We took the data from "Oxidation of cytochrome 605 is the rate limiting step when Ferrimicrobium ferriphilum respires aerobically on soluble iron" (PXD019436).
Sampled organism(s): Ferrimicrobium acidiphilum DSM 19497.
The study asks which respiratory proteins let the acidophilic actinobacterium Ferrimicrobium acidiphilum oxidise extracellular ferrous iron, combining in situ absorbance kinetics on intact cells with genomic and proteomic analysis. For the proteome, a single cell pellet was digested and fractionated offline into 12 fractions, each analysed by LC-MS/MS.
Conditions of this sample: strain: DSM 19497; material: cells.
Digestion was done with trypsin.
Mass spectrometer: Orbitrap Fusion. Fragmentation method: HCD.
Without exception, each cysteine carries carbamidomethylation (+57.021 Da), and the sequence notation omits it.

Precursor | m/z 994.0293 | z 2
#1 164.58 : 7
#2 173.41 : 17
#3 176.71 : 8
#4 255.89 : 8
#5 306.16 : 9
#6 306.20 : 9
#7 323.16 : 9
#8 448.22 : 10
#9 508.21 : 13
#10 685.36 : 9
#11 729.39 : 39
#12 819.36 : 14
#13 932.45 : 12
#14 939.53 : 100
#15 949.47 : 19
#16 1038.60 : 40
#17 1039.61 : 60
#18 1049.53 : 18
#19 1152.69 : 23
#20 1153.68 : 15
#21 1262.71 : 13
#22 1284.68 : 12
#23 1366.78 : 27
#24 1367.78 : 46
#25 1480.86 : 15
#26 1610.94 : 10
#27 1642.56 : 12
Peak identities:
  448.22 y3+ +WDK
  729.39 y6+ +PLA
  939.53 y8+ +PL
  1038.60 y9+ +V
  1366.78 y12+ +SQL
  508.21 b4+
  949.47 b8+
  1262.71 y11-NH3+
  819.36 b7-NH3+
  932.45 b8-NH3+
Best candidate: TYNELSQLVPLPLAWDK (90%)
Molecular formula: C93H143N21O27; Theoretical neutral mass: 1986.0462 Da; Explained intensity: 50%; Organism: Ferrimicrobium acidiphilum; Precursor neutral mass: 1986.044 Da; Cleavage: one end was not made by the enzyme; Residues whose order the peaks leave open: T1-E4, S6-L8, P10-L11, P12-A14, W15-K17